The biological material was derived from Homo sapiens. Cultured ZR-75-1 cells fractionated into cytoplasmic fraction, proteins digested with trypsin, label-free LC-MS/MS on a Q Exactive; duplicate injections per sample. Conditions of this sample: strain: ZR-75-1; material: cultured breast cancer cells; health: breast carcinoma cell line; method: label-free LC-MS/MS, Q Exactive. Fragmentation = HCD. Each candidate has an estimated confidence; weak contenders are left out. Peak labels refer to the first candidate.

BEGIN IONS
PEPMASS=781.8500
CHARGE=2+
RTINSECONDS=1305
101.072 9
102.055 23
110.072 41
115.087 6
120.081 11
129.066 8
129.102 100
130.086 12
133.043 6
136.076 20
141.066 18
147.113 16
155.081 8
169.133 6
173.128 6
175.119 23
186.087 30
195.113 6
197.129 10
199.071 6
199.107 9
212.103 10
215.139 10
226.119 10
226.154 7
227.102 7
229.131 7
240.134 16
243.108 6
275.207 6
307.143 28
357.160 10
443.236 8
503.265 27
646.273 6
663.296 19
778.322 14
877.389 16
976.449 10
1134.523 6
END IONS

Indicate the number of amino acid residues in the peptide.
It contains 16 residues.

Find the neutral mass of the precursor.
1561.685 Da; that is (m/z − 1.00728) times 2.

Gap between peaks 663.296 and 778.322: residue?
They sit 115.026 apart, and that matches aspartate (D) (residue mass 115.027).

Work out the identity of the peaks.
147.11: y1 +K, 307.14: y2 +C[Carbamidomethyl], 503.27: y4 +PV, 663.30: y5 +C[Carbamidomethyl], 778.32: y6 +D, 877.39: y7 +V, 976.45: y8 +V, 1134.52: y10 +GT, 186.09: b3 +GGA, 129.10: y1-H2O, 130.09: y1-NH3, 646.27: y5-NH3, 357.16: C[Carbamidomethyl]PV internal, 133.04: C(cam) immonium

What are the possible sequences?
GGAAGDGTVVDC[Carbamidomethyl]PVC[Carbamidomethyl]K
Probability correct: 99%

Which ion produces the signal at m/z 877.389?
m/z 877.389 represents y7, namely the last 7 residues (VDCPVCK), charge 1+.

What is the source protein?
Transcription intermediary factor 1-beta (TRIM28, Q13263), residues 106 to 121.